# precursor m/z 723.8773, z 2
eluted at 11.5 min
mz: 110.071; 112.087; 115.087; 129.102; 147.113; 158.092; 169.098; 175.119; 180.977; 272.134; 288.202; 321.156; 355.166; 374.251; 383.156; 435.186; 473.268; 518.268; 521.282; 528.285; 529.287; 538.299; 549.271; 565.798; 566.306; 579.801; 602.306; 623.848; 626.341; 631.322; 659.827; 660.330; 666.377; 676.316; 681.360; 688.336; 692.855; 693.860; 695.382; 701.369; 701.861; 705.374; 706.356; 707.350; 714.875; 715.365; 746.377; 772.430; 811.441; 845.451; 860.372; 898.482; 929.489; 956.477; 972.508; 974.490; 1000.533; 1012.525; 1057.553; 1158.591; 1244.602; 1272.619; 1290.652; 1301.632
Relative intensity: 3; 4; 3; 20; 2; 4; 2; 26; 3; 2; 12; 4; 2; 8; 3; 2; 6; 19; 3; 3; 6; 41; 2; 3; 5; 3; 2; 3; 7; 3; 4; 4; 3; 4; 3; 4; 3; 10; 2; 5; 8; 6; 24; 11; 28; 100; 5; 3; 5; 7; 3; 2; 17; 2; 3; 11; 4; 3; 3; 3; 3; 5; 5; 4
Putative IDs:
1. KGMREVVEAGTGGR | 0.99
Mods: none
Monoisotopic mass: 1445.7409 Da
Matched intensity: 54%
Bonds covered: 11 of 13
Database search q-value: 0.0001
Protein: Peptidoglycan glycosyltransferase (Amuc_0514, B2UNY2)
Protein positions: 587-600
Taxon: Akkermansia muciniphila
Measured neutral mass: 1445.740 Da
Interpreted peaks: 112.087 [R-NH3 immonium] | 158.092 [y1-NH3] | 169.098 [b2-NH3] | 175.119 [y1] | 272.134 [y3-NH3] | 473.268 [b4] | 518.268 [y6] | 565.798 [y11++] | 579.801 [b11++] | 602.306 [b5] | 631.322 [y12++] | 659.827 [y13++] | 660.330 [y13++ M+1] | 701.369 [b6] | 714.875 [prec-H2O++] | 715.365 [prec-NH3++] | 746.377 [y8] | 845.451 [y9] | 929.489 [b8] | 956.477 [y10-H2O] | 974.490 [y10] | 1000.533 [b9] | 1057.553 [b10] | 1158.591 [b11] | 1244.602 [y12-NH3] | 1272.619 [b13] | 1301.632 [y13-NH3]

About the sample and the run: Sample from Akkermansia muciniphila ATCC BAA-835. Experimental condition: strain: MucT (ATCC BAA-835); material: cells; medium: basal medium; treatment: vehicle control; time: 21 h. Protease used: trypsin. Recorded with HCD fragmentation (instrument: Orbitrap Exploris 480).